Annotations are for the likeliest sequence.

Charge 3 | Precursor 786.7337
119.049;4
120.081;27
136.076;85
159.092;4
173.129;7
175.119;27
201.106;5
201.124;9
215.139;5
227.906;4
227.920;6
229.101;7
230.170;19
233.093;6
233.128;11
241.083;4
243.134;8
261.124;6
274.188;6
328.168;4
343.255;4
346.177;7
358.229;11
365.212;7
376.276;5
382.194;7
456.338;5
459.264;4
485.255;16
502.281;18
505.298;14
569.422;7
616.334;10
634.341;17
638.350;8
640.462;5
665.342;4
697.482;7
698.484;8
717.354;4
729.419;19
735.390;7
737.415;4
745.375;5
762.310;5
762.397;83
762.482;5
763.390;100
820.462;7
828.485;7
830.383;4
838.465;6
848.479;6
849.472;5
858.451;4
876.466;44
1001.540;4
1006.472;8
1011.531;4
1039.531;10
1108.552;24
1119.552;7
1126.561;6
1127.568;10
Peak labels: 175.12: y1 +R, 274.19: y2 +V, 502.28: y4 +PM, 665.34: y5 +Y, 762.40: y6 +P, 1006.47: y8 +ED, 1119.55: y9 +L, 358.23: b1 +(+229.16)-Q, 505.30: b2 +F, 634.34: b3 +E, 763.39: b4 +E, 876.47: b5 +L, 1039.53: b6 +Y, 1126.56: b7 +S, 485.26: y4-NH3, 243.13: y4-NH3^2, 616.33: b3-H2O, 745.38: b4-H2O, 858.45: b5-H2O, 1108.55: b7-H2O, 735.39: a4, 1011.53: a6, 173.13: SL-CO internal, 201.11: PM-CO internal, 201.12: SL internal, 229.10: PM internal, 233.13: PY-CO internal, 261.12: PY internal, 328.17: PMV internal, 120.08: immonium F, 136.08: immonium Y, 230.17: intact tag
Best hit: (+229.16)-QFEELYSLLEDPYPMVR
Estimated probability: 99%
Mods: a TMT 6/10/11-plex tag on the N-terminus
Chemical formula: C106[13C]4H165N22[15N]O32S
Calculated monoisotopic mass: 2357.1816 Da
Mass error: -1.0 ppm
Matched intensity: 76%
Bonds covered: 14 of 16
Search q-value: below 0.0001
Protein match: Condensin-2 complex subunit G2 (NCAPG2, Q86XI2)
Protein's organism: Homo sapiens
Measured neutral mass: 2357.179 Da

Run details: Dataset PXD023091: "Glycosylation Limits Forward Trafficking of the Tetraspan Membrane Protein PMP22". Sample species: Homo sapiens. Recorded for this sample: strain: HEK293; material: cell lysate; treatment: anti-myc co-immunoprecipitation (PMP22 bait); extract: anti-myc immunoprecipitate; method: TMT 6-plex, MudPIT LC-MS/MS. Cleaved with trypsin. The data were collected using HCD fragmentation.